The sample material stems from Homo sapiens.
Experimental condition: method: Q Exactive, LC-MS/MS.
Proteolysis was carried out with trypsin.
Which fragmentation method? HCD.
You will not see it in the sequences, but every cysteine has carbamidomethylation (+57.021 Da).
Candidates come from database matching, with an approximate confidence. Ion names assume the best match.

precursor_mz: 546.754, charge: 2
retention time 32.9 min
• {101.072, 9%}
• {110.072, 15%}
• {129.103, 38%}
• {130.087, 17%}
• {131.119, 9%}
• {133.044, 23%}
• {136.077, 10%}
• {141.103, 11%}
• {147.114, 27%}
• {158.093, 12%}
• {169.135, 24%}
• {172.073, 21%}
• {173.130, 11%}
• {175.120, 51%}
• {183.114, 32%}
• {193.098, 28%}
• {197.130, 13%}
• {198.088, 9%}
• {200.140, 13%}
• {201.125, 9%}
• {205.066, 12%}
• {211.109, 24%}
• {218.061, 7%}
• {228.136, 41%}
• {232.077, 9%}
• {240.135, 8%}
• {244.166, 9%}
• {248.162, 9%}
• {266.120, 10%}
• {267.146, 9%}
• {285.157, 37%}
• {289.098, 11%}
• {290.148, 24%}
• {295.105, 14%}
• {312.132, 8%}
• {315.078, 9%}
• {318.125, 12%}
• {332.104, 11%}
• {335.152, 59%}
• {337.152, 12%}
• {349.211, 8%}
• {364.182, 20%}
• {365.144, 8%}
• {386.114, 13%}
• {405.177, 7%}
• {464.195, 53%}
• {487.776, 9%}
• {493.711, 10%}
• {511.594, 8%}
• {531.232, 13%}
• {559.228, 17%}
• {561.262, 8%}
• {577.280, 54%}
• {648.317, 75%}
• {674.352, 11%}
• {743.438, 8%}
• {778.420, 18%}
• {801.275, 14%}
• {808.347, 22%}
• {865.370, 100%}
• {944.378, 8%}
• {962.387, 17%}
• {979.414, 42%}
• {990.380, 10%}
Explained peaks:
y1 +R: 175.120
y2 +C: 335.152
y3 +Q(+0.98): 464.195
y4 +I: 577.280
y5 +A: 648.317
y6 +C: 808.347
y7 +G: 865.370
y8 +N: 979.414
b2 +IN: 228.136
b3 +G: 285.157
y1-NH3: 158.093
y2-NH3: 318.125
y8-NH3: 962.387
b2-NH3: 211.109
b3-H2O: 267.146
a2: 200.140
int. NG: 172.073
int. GC: 218.061
int. CA: 232.077
int. GCA: 289.098
int. NGC: 332.104
immonium C(cam): 133.044
Assignment: INGCAIQ(+0.98)CR 99%
Modified residues: deamidation on Q7; Chemical formula: C42H73N15O15S2; Calculated monoisotopic mass: 1091.4852 Da; Bonds covered: 8 of 8; From protein: Pyruvate carboxylase, mitochondrial (PC, P11498); Precursor neutral mass: 1091.493 Da; Residues the ladder does not order: none